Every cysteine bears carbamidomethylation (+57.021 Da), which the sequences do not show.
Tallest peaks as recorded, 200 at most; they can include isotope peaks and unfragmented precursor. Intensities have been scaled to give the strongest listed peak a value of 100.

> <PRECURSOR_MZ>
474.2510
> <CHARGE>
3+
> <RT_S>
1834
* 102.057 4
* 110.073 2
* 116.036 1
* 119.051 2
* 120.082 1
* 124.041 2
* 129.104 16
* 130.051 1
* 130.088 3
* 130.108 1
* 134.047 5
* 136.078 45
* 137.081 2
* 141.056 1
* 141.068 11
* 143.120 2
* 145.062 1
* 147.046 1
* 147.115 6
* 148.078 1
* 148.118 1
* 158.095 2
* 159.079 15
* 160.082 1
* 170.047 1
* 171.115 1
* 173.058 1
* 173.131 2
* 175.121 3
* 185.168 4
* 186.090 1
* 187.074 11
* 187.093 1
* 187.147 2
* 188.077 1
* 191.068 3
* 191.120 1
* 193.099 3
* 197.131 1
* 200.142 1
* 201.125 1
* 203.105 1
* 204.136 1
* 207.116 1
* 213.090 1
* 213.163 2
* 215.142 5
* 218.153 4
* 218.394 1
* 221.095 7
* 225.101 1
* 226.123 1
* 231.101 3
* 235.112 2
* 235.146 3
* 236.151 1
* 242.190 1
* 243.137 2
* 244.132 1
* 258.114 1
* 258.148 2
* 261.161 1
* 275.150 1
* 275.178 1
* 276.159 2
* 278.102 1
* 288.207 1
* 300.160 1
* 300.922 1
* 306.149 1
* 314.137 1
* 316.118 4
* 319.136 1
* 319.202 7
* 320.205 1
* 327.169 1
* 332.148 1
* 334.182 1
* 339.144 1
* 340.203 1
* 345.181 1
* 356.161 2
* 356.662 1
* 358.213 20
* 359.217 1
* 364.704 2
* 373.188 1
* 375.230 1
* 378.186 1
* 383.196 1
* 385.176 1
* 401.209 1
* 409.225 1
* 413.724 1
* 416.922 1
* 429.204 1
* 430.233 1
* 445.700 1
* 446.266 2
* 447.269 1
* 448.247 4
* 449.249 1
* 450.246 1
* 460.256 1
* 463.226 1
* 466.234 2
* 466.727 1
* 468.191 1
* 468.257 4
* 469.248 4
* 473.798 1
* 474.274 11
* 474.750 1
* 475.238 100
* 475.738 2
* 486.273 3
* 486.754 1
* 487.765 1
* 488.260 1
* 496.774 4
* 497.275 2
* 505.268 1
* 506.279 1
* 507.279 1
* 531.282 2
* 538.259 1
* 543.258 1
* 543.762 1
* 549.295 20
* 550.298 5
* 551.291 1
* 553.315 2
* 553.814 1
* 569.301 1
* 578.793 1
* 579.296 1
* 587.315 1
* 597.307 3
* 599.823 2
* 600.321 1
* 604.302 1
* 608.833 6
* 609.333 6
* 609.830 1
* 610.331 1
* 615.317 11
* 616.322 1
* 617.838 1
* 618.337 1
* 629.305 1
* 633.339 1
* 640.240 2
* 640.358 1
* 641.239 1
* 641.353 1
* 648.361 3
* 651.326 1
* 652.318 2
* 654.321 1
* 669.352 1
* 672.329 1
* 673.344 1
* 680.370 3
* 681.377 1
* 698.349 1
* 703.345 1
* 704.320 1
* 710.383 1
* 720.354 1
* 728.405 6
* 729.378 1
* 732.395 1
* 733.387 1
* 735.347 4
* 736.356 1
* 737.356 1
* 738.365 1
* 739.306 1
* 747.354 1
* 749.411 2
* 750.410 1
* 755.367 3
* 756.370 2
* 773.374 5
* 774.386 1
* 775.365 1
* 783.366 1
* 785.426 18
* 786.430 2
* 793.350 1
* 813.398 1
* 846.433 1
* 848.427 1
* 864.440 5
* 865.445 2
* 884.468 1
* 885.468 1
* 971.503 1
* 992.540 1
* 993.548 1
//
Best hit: GEEIKDTVTETAK (confidence 99%)
PTMs: none; Error: +15.4 ppm; Share of listed intensity explained: 29%; Backbone bonds with an ion: 11 of 12; Source protein: YtxH domain-containing protein (RAK27_06805, A0AAW9K207); Protein positions: 128-140; Protein's organism: Carnobacterium maltaromaticum; Order not shown by the fragments: G1-E2
Ion assignments:
m/z 102.06: immonium E
m/z 129.10: y_1-H2O
m/z 130.09: y_1-NH3
m/z 130.11: y_1-H2O isotope
m/z 147.12: y_1
m/z 148.12: y_1 isotope
m/z 159.08: a_2
m/z 160.08: a_2 isotope
m/z 187.07: b_2
m/z 188.08: b_2 isotope
m/z 200.14: y_2-H2O
m/z 201.13: y_2-NH3
m/z 218.15: y_2
m/z 275.15: y_5++
m/z 314.14: internal-TET-H2O
m/z 316.12: b_3
m/z 319.20: y_3
m/z 320.21: y_3 isotope
m/z 327.17: internal-KDT-H2O
m/z 332.15: internal-TET
m/z 345.18: internal-KDT
m/z 378.19: b_7-H2O++
m/z 401.21: a_4
m/z 429.20: b_4
m/z 430.23: y_4-H2O
m/z 448.25: y_4
m/z 449.25: y_4 isotope
m/z 487.77: y_9-H2O++
m/z 488.26: y_9-NH3++
m/z 496.77: y_9++
m/z 497.28: y_9++ isotope
m/z 531.28: y_5-H2O
m/z 543.26: b_10-NH3++
m/z 543.76: b_10-NH3++ isotope
m/z 549.30: y_5
m/z 550.30: y_5 isotope
m/z 553.32: y_10++
m/z 553.81: y_10++ isotope
m/z 608.83: y_11-H2O++
m/z 609.33: y_11-H2O++ isotope
m/z 609.83: y_11-H2O++ 2nd isotope
m/z 617.84: y_11++
m/z 618.34: y_11++ isotope
m/z 629.31: b_12-NH3++
m/z 648.36: y_6
m/z 654.32: b_6-H2O
m/z 672.33: b_6
m/z 749.41: y_7
m/z 750.41: y_7 isotope
m/z 755.37: b_7-H2O
m/z 756.37: b_7-H2O isotope
m/z 773.37: b_7
m/z 846.43: y_8-H2O
m/z 864.44: y_8
m/z 865.45: y_8 isotope
m/z 992.54: y_9
m/z 993.55: y_9 isotope
Probably mixed in: YGIEQPGGK, charge 2, m/z 474.75; its peaks: y_2 204.14, b_2 221.10, y_3 261.16, b_3 334.18, y_4 358.21, b_4 463.23, y_5 486.27, y_6 615.32, y_7 728.41, y_8 785.43

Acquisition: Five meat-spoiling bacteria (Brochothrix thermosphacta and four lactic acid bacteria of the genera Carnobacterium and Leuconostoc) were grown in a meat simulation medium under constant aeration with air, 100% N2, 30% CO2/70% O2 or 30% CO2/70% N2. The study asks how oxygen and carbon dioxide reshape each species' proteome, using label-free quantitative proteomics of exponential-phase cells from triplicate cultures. Recorded for this sample: material: bacterial cells; medium: meat simulation medium; time: exponential growth phase. enzyme=trypsin. Spectra were acquired by HCD fragmentation; the instrument was Q Exactive HF-X.